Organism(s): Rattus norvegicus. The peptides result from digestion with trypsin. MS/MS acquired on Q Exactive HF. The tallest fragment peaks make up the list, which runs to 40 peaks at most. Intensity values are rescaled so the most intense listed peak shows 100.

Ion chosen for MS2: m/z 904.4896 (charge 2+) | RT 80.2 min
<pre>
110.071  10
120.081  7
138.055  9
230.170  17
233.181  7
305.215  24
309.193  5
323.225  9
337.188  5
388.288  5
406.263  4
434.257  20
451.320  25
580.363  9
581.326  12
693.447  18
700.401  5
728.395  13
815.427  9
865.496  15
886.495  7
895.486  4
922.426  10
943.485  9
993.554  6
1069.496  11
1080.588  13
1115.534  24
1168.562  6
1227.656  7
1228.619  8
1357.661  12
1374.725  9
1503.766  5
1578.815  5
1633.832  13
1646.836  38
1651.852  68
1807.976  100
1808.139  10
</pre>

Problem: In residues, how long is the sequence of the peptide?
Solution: 10 residues in total.

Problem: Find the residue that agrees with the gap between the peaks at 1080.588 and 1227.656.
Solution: The gap equals 147.068 and corresponds to phenylalanine (F), which has a residue mass of 147.068.

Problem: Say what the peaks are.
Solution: 451.32 y1 +K(tmtpro), 580.36 y2 +E, 693.45 y3 +L, 865.50 y5 +GD, 993.55 y6 +Q, 1080.59 y7 +S, 1227.66 y8 +F, 1374.73 y9 +F, 434.26 b1 +(tmtpro)-E, 581.33 b2 +F, 728.40 b3 +F, 815.43 b4 +S, 943.49 b5 +Q, 1115.53 b7 +GD, 1228.62 b8 +L, 1357.66 b9 +E, 406.26 a1, 700.40 a3, 895.49 precursor-H2O++, 1807.98 precursor, 120.08 imm. F, 305.22 tag ion

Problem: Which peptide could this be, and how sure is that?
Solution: (tmtpro)-EFFSQGDLEK(tmtpro) (0.99)